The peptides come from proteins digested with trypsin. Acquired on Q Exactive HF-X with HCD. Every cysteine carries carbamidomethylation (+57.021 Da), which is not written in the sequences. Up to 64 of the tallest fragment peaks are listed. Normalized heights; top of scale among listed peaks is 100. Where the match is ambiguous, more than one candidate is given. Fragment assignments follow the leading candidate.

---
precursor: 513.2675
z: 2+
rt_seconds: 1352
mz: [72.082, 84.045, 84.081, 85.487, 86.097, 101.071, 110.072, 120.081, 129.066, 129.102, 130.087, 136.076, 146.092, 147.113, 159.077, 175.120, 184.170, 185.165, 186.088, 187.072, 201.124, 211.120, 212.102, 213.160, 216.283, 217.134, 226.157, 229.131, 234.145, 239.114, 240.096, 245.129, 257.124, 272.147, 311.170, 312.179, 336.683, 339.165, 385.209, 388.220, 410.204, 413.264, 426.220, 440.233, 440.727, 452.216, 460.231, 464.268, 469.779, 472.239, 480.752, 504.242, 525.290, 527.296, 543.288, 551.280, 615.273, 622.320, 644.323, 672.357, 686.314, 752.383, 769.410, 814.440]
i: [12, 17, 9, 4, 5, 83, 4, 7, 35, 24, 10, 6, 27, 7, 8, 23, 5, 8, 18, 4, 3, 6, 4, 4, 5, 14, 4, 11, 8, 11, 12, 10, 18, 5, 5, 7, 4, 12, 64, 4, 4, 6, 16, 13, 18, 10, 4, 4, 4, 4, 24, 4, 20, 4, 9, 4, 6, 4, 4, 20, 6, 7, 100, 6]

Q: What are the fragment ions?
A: y1 at 175.120; y2 at 312.179; y3 at 426.220; y4 at 525.290; y5 at 672.357; y5++ at 336.683; y6 at 769.410; y6++ at 385.209; b2 at 129.066; b3 at 257.124; y6-NH3 at 752.383; y7-NH3++ at 440.727; b3-H2O at 239.114; b3-NH3 at 240.096; a2 at 101.071; a3 at 229.131; internal GQ at 186.088; internal PF-CO at 217.134; internal PF at 245.129; imm V at 72.082; imm Q-NH3 at 84.045; imm H at 110.072; imm F at 120.081

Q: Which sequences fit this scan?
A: AGQPFVNHR (very high, 99%)